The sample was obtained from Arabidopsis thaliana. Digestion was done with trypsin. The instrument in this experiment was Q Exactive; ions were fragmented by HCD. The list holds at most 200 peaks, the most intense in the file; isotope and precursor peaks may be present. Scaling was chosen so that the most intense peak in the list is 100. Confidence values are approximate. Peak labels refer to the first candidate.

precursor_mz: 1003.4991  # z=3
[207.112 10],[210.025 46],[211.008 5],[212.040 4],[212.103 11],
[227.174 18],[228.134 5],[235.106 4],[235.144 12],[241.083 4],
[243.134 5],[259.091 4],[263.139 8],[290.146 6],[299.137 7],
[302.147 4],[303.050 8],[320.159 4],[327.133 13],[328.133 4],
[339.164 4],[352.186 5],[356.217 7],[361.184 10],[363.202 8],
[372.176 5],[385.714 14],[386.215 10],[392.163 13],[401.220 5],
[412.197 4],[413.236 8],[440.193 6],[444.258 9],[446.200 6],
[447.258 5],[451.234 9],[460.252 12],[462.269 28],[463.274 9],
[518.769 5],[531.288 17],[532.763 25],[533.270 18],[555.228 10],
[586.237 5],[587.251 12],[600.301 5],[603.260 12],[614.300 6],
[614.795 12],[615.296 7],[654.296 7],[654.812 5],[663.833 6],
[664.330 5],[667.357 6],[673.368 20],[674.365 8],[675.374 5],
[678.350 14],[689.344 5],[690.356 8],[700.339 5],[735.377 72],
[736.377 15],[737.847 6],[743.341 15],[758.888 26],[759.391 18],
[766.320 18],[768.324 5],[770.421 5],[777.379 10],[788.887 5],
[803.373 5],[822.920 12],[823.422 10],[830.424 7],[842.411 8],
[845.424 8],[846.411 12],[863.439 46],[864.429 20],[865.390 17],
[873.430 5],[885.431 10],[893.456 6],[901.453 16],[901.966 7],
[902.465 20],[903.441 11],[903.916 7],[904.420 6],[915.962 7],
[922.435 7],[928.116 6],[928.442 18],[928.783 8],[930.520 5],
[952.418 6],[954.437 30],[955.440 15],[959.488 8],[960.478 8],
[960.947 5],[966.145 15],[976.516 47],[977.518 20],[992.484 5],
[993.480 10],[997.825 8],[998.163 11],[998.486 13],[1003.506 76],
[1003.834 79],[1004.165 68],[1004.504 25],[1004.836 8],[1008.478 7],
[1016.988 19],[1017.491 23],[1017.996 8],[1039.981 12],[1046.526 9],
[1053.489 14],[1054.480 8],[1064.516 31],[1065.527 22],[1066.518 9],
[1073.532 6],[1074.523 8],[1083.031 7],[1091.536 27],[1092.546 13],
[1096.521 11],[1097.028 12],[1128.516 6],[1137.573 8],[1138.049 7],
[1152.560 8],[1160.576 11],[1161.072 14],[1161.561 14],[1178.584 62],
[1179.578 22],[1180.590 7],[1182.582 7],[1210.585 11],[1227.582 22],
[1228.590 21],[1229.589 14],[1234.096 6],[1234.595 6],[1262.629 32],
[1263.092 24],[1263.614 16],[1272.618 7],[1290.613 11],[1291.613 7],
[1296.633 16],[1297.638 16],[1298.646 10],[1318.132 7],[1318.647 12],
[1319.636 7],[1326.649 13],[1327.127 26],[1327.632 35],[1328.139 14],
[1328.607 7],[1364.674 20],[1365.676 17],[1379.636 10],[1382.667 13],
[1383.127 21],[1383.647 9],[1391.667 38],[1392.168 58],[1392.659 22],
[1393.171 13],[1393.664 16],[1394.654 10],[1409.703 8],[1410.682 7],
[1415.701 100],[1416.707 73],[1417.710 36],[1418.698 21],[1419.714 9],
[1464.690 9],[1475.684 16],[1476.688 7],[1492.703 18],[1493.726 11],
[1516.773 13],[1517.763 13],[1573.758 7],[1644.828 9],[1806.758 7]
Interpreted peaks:
- y2, 290.146
- y3, 361.184
- y4, 460.252
- y5, 531.288
- y6, 678.350
- y7, 735.377
- y8, 863.439
- y9, 976.516
- y10, 1091.536
- y11, 1178.584
- y12, 1364.674
- y13, 1492.703
- y19²⁺, 1039.981
- y20²⁺, 1096.521
- y21²⁺, 1160.576
- y22²⁺, 1234.096
- y23²⁺, 1262.629
- y24²⁺, 1327.127
- y25²⁺, 1391.667
- y25³⁺, 928.116
- b2, 227.174
- b3, 356.217
- b6, 689.344
- b8, 930.520
- b14, 1516.773
- b14²⁺, 758.888
- b15, 1644.828
- b15²⁺, 822.920
- b16²⁺, 915.962
- b17²⁺, 959.488
- b18²⁺, 1016.988
- b19²⁺, 1073.532
- b20²⁺, 1137.573
- y8-H2O, 845.424
- y8-NH3, 846.411
- y10-NH3, 1074.523
- y13-NH3, 1475.684
- y13-H2O²⁺, 737.847
- y24-H2O²⁺, 1318.132
- y25-H2O²⁺, 1382.667
- y25-NH3²⁺, 1383.127
- b18-NH3²⁺, 1008.478
- b19-H2O²⁺, 1064.516
- prec-NH3³⁺, 997.825
- internal EE-H2O, 241.083
- internal IE, 243.134
- internal EE, 259.091
- internal IEE, 372.176
- y7+i, 736.377
- b14²⁺+i, 759.391
- b15²⁺+i, 823.422
- y25³⁺+i, 928.442
- y25³⁺+2i, 928.783
- y9+i, 977.518
- prec-NH3³⁺+i, 998.163
- b18²⁺+i, 1017.491
- b18²⁺+2i, 1017.996
- y10+i, 1092.546
- y20²⁺+i, 1097.028
- y21²⁺+i, 1161.072
- y11+i, 1179.578
- y11+2i, 1180.590
- y22²⁺+i, 1234.595
- y24²⁺+i, 1327.632
- y24²⁺+2i, 1328.139
- y12+i, 1365.676
- y25²⁺+i, 1392.168
- y25²⁺+2i, 1392.659
- y25²⁺+3i, 1393.171
- y13-NH3+i, 1476.688
- b14+i, 1517.763
Matches:
- LIEEGFKIRGNSGDQWSDLQGFAVADR | very strong, 99%
Formula: C132H202N38O43 | Calculated monoisotopic mass: 3007.4788 Da | Error: -1.1 ppm | Explained intensity: 41% | Bond coverage: 19 of 26 | Neutral mass: 3007.475 Da | Order not fixed by the main ion series: R9-D14, D26-R27